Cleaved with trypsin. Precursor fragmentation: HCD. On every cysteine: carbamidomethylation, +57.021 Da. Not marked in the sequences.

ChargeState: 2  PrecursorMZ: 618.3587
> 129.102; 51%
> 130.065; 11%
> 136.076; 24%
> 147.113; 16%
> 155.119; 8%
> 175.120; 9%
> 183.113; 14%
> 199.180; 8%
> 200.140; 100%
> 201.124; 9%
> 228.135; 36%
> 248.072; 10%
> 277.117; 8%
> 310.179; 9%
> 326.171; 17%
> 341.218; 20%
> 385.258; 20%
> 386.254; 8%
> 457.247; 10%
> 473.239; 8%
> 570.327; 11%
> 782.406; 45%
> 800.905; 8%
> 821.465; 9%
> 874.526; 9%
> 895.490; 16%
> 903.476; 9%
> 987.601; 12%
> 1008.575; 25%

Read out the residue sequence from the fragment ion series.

With m/z 618.3587 and charge 2+, the precursor has a neutral mass of 1234.703 Da.

For the y series, read from the C-terminus and start from water plus a proton (19.018):
y1 147.113: +128.095 = K
y2 310.179: +163.066 = Y
y3 457.247: +147.068 = F
y4 570.327: +113.080 = L/I
y6 782.406: +212.079 = a gap that may be D + P (this step gives no order)
y7 895.490: +113.084 = L/I
y8 1008.575: +113.085 = L/I
End of the y ladder to MH+: 227.14 = a gap that may be A + R, or L/I + N, or Q + V (this step gives no order)

b ladder from the N-terminus, baseline proton = 1.007:
b2 228.135: +227.128 = a gap that may be A + R, or L/I + N, or Q + V (this step gives no order)
b3 341.218: +113.083 = L/I

These steps get as far as (227.128 Da)LL(212.079 Da)LFYK, leaving the gaps open. L is written for L/I.

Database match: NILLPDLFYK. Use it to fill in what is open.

227.128 Da is NI, whose residues add up to 227.127.
212.079 Da is PD, whose residues add up to 212.080.
Whole peptide: calculated 1234.696 Da, measured 1234.703.

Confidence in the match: 99%
Peak identities:
m/z 129.102: y1-H2O
m/z 136.076: Imm-Y
m/z 147.113: y1
m/z 200.140: a2
m/z 228.135: b2
m/z 310.179: y2
m/z 326.171: int. LPD
m/z 341.218: b3
m/z 457.247: y3
m/z 473.239: int. PDLF
m/z 570.327: y4
m/z 782.406: y6
m/z 895.490: y7
m/z 1008.575: y8